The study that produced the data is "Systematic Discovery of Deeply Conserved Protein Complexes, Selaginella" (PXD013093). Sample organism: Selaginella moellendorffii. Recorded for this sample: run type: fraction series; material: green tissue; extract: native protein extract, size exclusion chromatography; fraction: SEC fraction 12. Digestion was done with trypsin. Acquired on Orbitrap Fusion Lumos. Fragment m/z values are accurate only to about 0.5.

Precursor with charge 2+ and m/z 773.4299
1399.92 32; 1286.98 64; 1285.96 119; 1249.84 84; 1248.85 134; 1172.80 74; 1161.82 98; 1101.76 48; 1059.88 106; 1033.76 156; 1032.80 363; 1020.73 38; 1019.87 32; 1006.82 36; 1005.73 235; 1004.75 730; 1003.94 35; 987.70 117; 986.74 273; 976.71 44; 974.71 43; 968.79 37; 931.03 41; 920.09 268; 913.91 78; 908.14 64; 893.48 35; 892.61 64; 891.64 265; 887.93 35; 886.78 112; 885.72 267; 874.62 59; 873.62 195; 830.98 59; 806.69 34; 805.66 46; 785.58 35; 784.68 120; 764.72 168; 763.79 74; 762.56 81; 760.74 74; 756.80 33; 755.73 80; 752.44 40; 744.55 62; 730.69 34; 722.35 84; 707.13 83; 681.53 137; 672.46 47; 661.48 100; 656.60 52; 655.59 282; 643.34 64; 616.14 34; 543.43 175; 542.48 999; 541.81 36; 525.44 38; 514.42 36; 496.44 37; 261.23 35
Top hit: ALLSEFTEIPALNK
ID confidence: 99%
PTMs: none | Chemical formula: C71H116N16O22 | Mass error: +0.2 ppm | Cleavages seen: 12 of 13 | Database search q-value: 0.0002 | From protein: AAA+ ATPase domain-containing protein (SELMODRAFT_185567, D8T5C2) | Location: 666-679 | Protein's organism: Selaginella moellendorffii | Residues the ladder does not order: A1-L2
Ions assigned: 261.23 = y2, 496.44 = b5-H2O, 514.42 = b5, 525.44 = y5-NH3, 542.48 = y5, 543.43 = y5 isotope, 655.59 = y6, 656.60 = y6 isotope, 661.48 = b6, 681.53 = y12++, 744.55 = b7-H2O, 762.56 = b7, 764.72 = parent-H2O++, 784.68 = y7, 785.58 = y7 isotope, 873.62 = b8-H2O, 885.72 = y8, 886.78 = y8 isotope, 891.64 = b8, 892.61 = b8 isotope, 976.71 = a9, 986.74 = b9-H2O, 987.70 = b9-H2O isotope, 1004.75 = b9, 1005.73 = b9 isotope, 1032.80 = y9, 1033.76 = y9 isotope, 1101.76 = b10, 1161.82 = y10, 1172.80 = b11, 1248.85 = y11, 1249.84 = y11 isotope, 1285.96 = b12, 1286.98 = b12 isotope, 1399.92 = b13